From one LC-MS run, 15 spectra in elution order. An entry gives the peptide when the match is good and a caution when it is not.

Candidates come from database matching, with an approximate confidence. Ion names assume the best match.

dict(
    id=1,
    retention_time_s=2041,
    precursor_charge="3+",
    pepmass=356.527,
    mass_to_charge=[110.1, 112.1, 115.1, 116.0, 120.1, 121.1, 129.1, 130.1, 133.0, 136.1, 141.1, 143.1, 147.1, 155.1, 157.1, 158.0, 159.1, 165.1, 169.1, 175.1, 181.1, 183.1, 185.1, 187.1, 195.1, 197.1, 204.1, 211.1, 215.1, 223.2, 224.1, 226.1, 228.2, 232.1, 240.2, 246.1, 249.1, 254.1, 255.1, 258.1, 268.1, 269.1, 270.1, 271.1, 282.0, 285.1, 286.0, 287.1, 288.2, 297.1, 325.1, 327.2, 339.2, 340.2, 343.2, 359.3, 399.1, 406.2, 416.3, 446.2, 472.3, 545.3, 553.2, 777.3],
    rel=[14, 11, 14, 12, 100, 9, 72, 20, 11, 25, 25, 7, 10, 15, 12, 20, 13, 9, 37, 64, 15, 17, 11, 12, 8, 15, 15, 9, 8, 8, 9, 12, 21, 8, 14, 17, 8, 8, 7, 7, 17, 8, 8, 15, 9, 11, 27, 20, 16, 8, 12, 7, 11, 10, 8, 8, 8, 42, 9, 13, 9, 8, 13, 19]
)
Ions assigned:
- y1 +R, 175.1
- y2 +A, 246.1
- y3 +C(+57.02), 406.2
- y4 +F, 553.2
- b2 +VK, 228.2
- b5(2+) +SVT, 258.1
- y1-H2O, 157.1
- b3-H2O, 297.1
- b5-H2O(2+), 249.1
- y1-NH3 or b3(2+), 158.0
- imm(F), 120.1
Candidates:
#1 VKSVTFC(+57.02)AR (99%)

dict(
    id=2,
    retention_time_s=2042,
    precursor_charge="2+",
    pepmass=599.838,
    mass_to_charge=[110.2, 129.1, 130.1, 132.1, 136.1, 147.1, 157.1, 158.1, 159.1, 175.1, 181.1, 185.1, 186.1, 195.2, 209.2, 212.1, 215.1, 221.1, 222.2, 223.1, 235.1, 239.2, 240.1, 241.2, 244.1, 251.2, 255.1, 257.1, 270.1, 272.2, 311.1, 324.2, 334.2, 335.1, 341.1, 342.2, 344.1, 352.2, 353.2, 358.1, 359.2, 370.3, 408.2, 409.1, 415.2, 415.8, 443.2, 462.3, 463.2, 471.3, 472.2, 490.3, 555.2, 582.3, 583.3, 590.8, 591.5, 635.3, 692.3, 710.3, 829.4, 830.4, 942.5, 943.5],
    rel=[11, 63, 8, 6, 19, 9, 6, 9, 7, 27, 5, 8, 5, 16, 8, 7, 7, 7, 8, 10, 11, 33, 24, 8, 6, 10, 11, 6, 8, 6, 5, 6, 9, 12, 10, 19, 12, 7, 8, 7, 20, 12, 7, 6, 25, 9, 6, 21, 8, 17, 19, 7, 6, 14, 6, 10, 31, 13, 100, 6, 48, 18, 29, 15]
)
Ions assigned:
- y1 +R, 175.1
- y3 +PS, 359.2
- y4 +L, 472.2
- y5 +Y, 635.3
- y6 +G, 692.3
- y7 +H, 829.4
- y7(2+), 415.2
- y8 +L, 942.5
- b2 +QK, 257.1
- b3 +L, 370.3
- y1-H2O, 157.1
- y1-NH3, 158.1
- y2-H2O, 244.1
- y3-H2O, 341.1
- b2-H2O, 239.2
- b3-H2O, 352.2
- b3-NH3, 353.2
- b4-NH3, 490.3
- b6-NH3, 710.3
- y3-NH3 or a3, 342.2
- p-H2O(2+), 590.8
- imm(H), 110.2
- imm(Y), 136.1
- y7 isotope, 830.4
- y8 isotope, 943.5
Candidates:
#1 QKLHGYLPSR (99%)

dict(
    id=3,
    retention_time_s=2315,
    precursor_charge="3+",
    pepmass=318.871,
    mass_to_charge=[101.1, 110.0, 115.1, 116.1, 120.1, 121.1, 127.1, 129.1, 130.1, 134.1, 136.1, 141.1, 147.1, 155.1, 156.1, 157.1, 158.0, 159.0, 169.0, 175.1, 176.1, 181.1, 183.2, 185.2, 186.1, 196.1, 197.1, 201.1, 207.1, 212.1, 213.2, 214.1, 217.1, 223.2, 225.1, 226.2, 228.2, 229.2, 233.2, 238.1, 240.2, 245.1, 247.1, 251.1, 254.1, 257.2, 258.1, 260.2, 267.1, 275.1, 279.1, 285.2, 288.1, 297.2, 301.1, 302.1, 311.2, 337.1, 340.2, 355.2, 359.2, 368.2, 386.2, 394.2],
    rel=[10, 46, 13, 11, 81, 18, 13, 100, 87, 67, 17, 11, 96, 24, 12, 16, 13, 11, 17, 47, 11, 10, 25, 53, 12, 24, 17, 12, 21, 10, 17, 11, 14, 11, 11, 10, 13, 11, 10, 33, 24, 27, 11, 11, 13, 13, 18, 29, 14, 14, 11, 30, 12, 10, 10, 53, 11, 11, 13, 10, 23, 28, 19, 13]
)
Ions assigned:
- y1 +K, 147.1
- y2 +I, 260.2
- y3 +V, 359.2
- y5(2+) +PI, 285.2
- b2 +EK, 258.1
- b4 +GA, 386.2
- y1-H2O, 129.1
- b2-H2O, 240.2
- b3-H2O, 297.2
Candidates:
#1 EKGAPIVIK (99%)

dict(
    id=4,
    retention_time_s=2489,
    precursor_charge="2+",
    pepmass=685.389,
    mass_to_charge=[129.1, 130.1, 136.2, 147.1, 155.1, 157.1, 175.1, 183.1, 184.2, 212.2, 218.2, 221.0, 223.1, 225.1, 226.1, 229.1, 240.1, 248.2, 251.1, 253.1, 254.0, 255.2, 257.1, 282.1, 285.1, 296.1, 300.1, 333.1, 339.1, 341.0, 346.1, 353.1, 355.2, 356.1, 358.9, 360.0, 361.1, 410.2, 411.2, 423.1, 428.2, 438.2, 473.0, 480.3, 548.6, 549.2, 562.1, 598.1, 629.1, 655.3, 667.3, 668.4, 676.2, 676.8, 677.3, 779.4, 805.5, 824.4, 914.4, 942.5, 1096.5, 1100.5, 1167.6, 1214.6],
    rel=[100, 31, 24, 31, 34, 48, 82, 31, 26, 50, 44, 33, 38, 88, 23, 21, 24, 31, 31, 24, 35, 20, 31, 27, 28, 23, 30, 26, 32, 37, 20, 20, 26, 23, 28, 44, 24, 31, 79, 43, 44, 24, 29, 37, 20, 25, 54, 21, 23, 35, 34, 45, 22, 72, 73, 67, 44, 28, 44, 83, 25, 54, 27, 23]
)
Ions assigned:
- y1 +R, 175.1
- y4 +PGV, 428.2
- y8, 824.4
- y10 +YI, 1100.5
- b7, 805.5
- b8 +H, 942.5
- b10 +PG, 1096.5
- y1-H2O, 157.1
- y4-H2O, 410.2
- b2-NH3, 253.1
- a1, 129.1
- a11, 1167.6
- p-H2O(2+), 676.2
- imm(Y), 136.2
Candidates:
#1 RIYITGTHPGVR (99%)

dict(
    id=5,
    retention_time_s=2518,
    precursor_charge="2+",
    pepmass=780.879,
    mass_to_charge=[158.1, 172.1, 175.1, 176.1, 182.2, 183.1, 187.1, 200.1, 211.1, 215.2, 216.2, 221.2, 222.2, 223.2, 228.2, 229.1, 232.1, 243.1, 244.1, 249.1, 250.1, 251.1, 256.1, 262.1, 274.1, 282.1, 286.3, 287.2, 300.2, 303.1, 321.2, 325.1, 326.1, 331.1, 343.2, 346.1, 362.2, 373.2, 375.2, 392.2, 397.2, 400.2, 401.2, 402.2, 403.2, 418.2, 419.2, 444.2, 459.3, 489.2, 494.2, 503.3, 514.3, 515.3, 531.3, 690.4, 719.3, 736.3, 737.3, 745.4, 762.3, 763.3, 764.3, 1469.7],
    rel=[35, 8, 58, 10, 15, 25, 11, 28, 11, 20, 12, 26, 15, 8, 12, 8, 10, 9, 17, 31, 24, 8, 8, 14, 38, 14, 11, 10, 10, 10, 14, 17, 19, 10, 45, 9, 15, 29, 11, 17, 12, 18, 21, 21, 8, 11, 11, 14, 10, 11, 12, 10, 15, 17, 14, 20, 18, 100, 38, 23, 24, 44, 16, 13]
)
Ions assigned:
- y2 +DK, 262.1
- y3 +L, 375.2
- y4 +N, 489.2
- y6 +TE, 719.3
- b2 +QV, 228.2
- b3 +D, 343.2
- y2-H2O, 244.1
- b2-NH3, 211.1
- b3-H2O, 325.1
- b3-NH3, 326.1
- a2, 200.1
Candidates:
#1 QVDVATNNTENLDK (90%)

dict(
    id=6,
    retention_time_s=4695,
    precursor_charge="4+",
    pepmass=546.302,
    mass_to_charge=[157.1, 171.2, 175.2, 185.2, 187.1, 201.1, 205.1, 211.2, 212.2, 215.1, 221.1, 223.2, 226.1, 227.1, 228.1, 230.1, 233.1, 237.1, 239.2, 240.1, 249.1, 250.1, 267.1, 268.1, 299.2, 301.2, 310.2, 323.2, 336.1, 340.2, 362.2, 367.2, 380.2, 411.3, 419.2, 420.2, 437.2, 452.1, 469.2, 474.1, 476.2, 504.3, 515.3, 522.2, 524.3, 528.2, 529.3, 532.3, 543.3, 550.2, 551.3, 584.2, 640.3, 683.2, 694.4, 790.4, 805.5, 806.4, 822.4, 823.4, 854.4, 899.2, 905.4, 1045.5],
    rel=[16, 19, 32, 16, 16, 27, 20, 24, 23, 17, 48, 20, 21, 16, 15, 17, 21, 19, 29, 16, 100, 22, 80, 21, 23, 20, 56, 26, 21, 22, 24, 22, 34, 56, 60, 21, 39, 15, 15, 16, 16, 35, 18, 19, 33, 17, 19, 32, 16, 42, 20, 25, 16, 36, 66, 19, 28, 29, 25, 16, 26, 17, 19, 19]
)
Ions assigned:
- y2 +YK, 310.2
- y3 +T, 411.3
- y4 +I, 524.3
- y6 +GL, 694.4
- y7 +Q, 822.4
- b2 +EH, 267.1
- b3 +L, 380.2
- b4 +G, 437.2
- b5 +L, 550.2
- y7-NH3, 805.5
- b3-H2O, 362.2
- b4-H2O, 419.2
- b5-H2O, 532.3
- a2, 239.2
- b4-H2O isotope, 420.2
- b5 isotope, 551.3
- y7 isotope, 823.4
Candidates:
#1 EHLGLPNKEDVKQGLITYK (99%)

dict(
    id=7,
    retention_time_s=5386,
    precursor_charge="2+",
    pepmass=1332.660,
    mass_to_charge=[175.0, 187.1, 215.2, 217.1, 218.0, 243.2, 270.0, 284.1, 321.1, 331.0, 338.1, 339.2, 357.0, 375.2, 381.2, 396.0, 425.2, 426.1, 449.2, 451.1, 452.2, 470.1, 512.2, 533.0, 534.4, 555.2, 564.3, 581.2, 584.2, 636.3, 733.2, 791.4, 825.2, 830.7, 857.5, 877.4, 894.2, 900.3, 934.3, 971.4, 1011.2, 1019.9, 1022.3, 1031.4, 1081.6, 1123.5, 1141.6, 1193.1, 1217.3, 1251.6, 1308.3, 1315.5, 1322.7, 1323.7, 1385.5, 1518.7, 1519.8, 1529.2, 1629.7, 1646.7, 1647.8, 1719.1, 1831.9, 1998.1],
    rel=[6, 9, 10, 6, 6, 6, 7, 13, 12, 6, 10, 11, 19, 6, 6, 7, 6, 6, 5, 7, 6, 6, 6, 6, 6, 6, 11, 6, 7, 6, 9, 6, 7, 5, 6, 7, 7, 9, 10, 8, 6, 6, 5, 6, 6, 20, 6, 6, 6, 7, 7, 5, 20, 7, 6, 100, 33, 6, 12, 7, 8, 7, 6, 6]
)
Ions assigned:
- y1 +R, 175.0
- y2 +Y, 338.1
- y3 +I, 451.1
- y4 +L, 564.3
- y9, 1123.5
- y10 +Q, 1251.6
- y11 +A, 1322.7
- y13 +PV, 1518.7
- y14 +Q, 1646.7
- y16 +NA, 1831.9
- b2 +SV, 187.1
- b4 +ST, 375.2
- y2-NH3, 321.1
- y7-NH3, 877.4
- y14-NH3, 1629.7
- b4-H2O, 357.0
- b5-H2O, 470.1
- y13 isotope, 1519.8
- y14 isotope, 1647.8
Candidates:
#1 SVSTLESENAQPVAQTQNSELIYR (99%)

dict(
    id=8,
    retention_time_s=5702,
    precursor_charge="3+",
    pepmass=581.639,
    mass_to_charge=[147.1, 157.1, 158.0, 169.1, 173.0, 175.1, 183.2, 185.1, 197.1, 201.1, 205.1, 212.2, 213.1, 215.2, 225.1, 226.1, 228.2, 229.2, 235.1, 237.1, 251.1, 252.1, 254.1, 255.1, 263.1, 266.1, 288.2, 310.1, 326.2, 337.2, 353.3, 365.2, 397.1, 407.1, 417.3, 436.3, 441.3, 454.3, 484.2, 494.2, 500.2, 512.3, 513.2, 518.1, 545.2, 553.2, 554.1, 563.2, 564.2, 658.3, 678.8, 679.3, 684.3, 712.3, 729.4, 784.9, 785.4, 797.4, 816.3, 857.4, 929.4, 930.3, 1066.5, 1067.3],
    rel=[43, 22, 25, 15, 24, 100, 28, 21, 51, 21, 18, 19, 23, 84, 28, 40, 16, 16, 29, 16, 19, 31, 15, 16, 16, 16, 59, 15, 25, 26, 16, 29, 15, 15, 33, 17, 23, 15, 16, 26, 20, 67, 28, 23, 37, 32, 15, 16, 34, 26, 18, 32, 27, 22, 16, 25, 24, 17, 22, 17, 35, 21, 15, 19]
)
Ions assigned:
- y1 +R, 175.1
- y2 +L, 288.2
- y3 +E, 417.3
- y4 +K, 545.2
- y6 +AL, 729.4
- y6(2+), 365.2
- y7 +Q, 857.4
- y11(2+), 679.3
- b6, 658.3
- b3-H2O, 254.1
- b5-H2O, 484.2
- a2, 147.1
- b2-H2O or y1-H2O, 157.1
- y13(2+) or b14(2+), 784.9
Candidates:
#1 SSPDDRLDQALKELR (99%)

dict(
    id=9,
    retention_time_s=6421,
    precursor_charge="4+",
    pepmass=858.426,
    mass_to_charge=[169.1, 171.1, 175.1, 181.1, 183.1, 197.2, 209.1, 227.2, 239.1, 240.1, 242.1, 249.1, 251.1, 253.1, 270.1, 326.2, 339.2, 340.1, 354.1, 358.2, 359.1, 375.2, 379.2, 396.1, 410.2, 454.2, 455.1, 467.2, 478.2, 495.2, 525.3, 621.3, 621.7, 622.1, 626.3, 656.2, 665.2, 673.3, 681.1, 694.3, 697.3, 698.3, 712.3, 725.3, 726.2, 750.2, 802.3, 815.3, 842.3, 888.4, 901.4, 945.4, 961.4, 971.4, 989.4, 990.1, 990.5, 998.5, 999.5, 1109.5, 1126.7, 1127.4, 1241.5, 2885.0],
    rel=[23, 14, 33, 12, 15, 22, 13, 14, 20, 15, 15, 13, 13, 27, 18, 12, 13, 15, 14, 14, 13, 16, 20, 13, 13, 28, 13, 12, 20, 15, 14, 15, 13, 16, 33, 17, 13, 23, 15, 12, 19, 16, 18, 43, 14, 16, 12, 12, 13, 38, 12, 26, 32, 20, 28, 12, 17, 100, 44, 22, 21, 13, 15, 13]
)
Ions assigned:
- y1 +R, 175.1
- y3 +SL, 375.2
- y6 +QVA, 673.3
- y7 +E, 802.3
- y8 +V, 901.4
- y9 +P, 998.5
- y10 +Q, 1126.7
- b3 +(-17.03)-QRQ, 396.1
- b4 +V, 495.2
- b5 +M, 626.3
- b6 +V, 725.3
- b7 +Y, 888.4
- b8 +T, 989.4
- b10 +HD, 1241.5
- b10(2+), 621.3
- b11(2+) +S, 665.2
- b13(2+) +IG, 750.2
- y2-H2O, 270.1
- y3-NH3, 358.2
- b2-NH3, 251.1
- b3-NH3, 379.2
- b4-NH3, 478.2
- b4-H2O(2+), 239.1
- b8-H2O, 971.4
- b12-H2O(2+), 712.3
- a4, 467.2
- a6, 697.3
- a8, 961.4
- y10-NH3 or b9-NH3, 1109.5
- b6 isotope, 726.2
- y9 isotope, 999.5
Candidates:
#1 (-17.03)-QRQVMVYTHDSIGLGEDGPTHQPVEQVASLR (99%)

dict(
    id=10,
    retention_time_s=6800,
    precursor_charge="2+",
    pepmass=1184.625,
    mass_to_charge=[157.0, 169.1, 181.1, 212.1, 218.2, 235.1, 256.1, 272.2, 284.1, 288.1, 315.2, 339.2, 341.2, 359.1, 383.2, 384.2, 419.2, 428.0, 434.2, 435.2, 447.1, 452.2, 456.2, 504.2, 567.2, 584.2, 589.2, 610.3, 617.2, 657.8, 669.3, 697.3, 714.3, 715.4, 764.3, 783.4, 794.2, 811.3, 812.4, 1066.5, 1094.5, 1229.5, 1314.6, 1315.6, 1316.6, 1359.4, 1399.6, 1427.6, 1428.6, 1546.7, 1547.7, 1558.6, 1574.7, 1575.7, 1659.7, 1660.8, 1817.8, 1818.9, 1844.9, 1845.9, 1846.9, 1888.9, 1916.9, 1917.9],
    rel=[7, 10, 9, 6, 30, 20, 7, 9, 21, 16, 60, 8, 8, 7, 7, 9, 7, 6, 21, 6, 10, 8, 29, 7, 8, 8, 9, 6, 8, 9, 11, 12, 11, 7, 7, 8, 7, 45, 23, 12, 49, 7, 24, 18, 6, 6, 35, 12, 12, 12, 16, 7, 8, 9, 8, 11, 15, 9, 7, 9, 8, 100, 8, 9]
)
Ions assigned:
- y2 +AK, 218.2
- y3 +P, 315.2
- y4 +H, 452.2
- b3 +ALR, 341.2
- b4 +D, 456.2
- b5 +Q, 584.2
- b6 +L, 697.3
- b7 +N, 811.3
- b10 +PGE, 1094.5
- b12 +YG, 1314.6
- b12(2+), 657.8
- b13 +L, 1427.6
- b13(2+), 714.3
- b14 +F, 1574.7
- b17 +LGT, 1845.9
- b18 +A, 1916.9
- y4-H2O, 434.2
- b5-NH3, 567.2
- a2, 157.0
- a4, 428.0
- a6, 669.3
- a7, 783.4
- a10, 1066.5
- a11, 1229.5
- a13, 1399.6
- a14, 1546.7
- a18, 1888.9
- b7 isotope, 812.4
- b12 isotope, 1315.6
- b13 isotope, 1428.6
- b14 isotope, 1575.7
- b17 isotope, 1846.9
- b18 isotope, 1917.9
Candidates:
#1 ALRDQLNPGEYGLFLGTAHPAK (99%)

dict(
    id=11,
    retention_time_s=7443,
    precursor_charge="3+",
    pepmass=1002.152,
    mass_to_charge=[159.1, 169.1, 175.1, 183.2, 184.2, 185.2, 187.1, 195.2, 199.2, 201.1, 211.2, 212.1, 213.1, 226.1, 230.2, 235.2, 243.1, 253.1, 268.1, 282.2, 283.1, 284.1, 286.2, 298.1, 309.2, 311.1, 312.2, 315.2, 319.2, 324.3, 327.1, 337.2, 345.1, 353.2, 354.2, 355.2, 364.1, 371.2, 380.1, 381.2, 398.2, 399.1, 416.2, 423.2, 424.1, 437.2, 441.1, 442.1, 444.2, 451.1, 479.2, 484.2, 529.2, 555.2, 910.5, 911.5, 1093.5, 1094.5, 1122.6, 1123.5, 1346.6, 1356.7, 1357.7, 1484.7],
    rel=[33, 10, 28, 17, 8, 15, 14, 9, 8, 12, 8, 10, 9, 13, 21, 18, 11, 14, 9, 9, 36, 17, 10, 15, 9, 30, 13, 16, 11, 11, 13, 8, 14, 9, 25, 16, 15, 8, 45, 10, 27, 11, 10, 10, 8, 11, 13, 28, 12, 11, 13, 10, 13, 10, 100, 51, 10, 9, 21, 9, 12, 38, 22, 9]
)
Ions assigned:
- y1 +R, 175.1
- y3(2+) +LT, 195.2
- y9, 1093.5
- b2 +QT, 230.2
- b24(3+), 910.5
- y3-H2O, 371.2
- b2-H2O, 212.1
- b4-NH3, 327.1
- b5-H2O, 441.1
- b6-NH3, 555.2
- imm(W), 159.1
Candidates:
#1 QTGGDILC(+57.02)WQGAC(+57.02)IVHDEFKTQALTR (60%)

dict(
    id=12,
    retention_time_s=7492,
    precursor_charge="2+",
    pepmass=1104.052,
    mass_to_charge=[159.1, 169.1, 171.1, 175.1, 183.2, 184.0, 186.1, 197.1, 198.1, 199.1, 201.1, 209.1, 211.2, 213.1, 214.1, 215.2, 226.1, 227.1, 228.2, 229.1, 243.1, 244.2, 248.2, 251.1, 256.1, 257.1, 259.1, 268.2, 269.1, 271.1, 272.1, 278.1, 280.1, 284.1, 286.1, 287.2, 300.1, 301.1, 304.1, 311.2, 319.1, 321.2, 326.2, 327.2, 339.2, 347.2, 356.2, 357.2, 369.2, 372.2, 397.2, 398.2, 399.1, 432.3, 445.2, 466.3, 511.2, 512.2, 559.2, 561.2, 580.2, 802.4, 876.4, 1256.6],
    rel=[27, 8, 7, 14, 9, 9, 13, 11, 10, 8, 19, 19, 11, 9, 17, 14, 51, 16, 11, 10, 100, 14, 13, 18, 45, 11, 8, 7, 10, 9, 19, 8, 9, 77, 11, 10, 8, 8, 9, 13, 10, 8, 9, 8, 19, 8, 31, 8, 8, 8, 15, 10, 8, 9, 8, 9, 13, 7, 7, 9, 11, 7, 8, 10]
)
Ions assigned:
- y2 +TK, 248.2
- y3 +A, 319.1
- y4 +I, 432.3
- y5 +E, 561.2
- y8 +SVE, 876.4
- b2 +NQ, 243.1
- b3 +I, 356.2
- y3-H2O, 301.1
- b2-NH3, 226.1
- b3-NH3, 339.2
- imm(W), 159.1
- b3 isotope, 357.2
Candidates:
#1 NQIPWINSTNYSVEEIATK (90%)

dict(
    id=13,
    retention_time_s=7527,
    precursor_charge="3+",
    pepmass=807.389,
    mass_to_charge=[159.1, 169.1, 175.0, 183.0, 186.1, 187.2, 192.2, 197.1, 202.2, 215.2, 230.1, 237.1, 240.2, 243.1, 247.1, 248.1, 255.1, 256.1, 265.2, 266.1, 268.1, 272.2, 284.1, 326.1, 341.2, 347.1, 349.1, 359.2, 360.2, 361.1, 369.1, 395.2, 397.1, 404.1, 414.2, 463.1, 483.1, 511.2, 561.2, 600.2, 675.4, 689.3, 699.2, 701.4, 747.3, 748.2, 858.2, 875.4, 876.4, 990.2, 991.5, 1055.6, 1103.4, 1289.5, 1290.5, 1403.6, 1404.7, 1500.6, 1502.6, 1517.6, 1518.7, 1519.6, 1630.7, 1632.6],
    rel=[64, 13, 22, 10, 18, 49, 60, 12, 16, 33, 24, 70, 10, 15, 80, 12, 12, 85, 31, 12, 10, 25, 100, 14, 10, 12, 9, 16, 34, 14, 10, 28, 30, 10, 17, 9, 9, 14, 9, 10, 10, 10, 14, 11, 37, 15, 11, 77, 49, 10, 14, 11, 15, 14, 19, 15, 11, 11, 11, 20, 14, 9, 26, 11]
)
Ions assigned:
- y3 +AEK, 347.1
- y4 +G, 404.1
- y6 +RE, 689.3
- y7 +W, 875.4
- y8 +D, 990.2
- y9 +L, 1103.4
- y11 +GE, 1289.5
- y12 +N, 1403.6
- y13 +N, 1517.6
- y14 +L, 1630.7
- b2 +YT, 265.2
- y13-NH3, 1500.6
- b2-H2O, 247.1
- b3-H2O, 360.2
- a2, 237.1
- imm(W), 159.1
- y7 isotope, 876.4
- y12 isotope, 1404.7
- y13 isotope, 1518.7
Candidates:
#1 YTLEPWLNNGELDWREGAEK (99%)

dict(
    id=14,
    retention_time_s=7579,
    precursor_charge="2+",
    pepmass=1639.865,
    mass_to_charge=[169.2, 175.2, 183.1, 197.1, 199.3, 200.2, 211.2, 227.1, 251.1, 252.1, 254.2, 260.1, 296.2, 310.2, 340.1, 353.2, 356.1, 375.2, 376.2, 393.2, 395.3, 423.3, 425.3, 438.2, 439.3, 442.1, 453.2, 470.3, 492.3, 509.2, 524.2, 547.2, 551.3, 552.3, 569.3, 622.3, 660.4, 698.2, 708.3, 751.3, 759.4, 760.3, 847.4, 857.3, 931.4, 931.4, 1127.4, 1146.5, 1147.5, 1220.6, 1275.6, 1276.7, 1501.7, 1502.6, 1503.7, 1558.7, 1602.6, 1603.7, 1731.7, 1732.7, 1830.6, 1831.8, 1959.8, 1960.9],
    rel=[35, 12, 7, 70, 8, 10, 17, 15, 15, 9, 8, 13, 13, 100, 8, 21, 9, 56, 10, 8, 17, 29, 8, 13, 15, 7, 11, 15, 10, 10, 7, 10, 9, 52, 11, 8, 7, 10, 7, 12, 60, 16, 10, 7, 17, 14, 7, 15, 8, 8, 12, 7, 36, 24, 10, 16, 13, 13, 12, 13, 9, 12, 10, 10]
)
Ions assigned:
- y1 +R, 175.2
- y3 +LS, 375.2
- y5 +GD, 547.2
- y6 +I, 660.4
- y7 +V, 759.4
- y9 +GD, 931.4
- y11 +NT, 1146.5
- y12 +E, 1275.6
- y14 +PE, 1501.7
- y15 +T, 1602.6
- y16 +E, 1731.7
- y18 +EV, 1959.8
- b2 +AK, 200.2
- b5 +PVL, 509.2
- b6 +L, 622.3
- b7 +E, 751.3
- b11, 1220.6
- b2-NH3, 183.1
- b5-NH3, 492.3
- y3 isotope, 376.2
- y7 isotope, 760.3
- y11 isotope, 1147.5
- y12 isotope, 1276.7
- y14 isotope, 1502.6
- y15 isotope, 1603.7
- y16 isotope, 1732.7
- y18 isotope, 1960.9
Candidates:
#1 AKPVLLEPIMKVEVETPEENTGDVIGDLSR (99%)

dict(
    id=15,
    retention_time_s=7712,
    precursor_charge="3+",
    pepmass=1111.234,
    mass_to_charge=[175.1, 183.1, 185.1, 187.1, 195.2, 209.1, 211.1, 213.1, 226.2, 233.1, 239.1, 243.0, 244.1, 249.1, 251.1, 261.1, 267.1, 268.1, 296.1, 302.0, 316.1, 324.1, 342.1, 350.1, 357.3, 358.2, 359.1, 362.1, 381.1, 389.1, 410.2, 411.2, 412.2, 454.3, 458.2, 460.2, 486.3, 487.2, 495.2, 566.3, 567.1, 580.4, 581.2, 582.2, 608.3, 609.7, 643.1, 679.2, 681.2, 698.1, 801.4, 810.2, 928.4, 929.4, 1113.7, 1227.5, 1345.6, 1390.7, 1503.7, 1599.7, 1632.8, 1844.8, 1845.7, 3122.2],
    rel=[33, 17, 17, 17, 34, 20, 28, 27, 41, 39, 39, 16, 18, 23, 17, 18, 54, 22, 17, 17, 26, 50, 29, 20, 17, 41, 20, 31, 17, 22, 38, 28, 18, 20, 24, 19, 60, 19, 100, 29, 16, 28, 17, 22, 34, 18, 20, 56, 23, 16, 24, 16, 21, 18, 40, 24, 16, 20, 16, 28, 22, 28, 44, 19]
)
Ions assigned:
- y1 +R, 175.1
- y4 +VLV, 486.3
- y4(2+), 244.1
- y8, 928.4
- y11 +DAL, 1227.5
- y12 +Y, 1390.7
- y13 +I, 1503.7
- y14 +E, 1632.8
- b2 +HE, 267.1
- b4 +LD, 495.2
- b5 +I, 608.3
- b6 +A, 679.2
- b7(2+) +P, 389.1
- b2-H2O, 249.1
- b3-H2O, 362.1
- a2, 239.1
- y4 isotope, 487.2
Candidates:
#1 HELDIAPPEPPYQPDEIYDALKQGEVLVR (90%)

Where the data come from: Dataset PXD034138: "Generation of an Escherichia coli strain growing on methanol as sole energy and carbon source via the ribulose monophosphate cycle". Sample species: Escherichia coli. The sample: material: cells. The sample was digested using trypsin. Spectra from Orbitrap Fusion Lumos. Expect fragment mass errors of up to 0.5 m/z.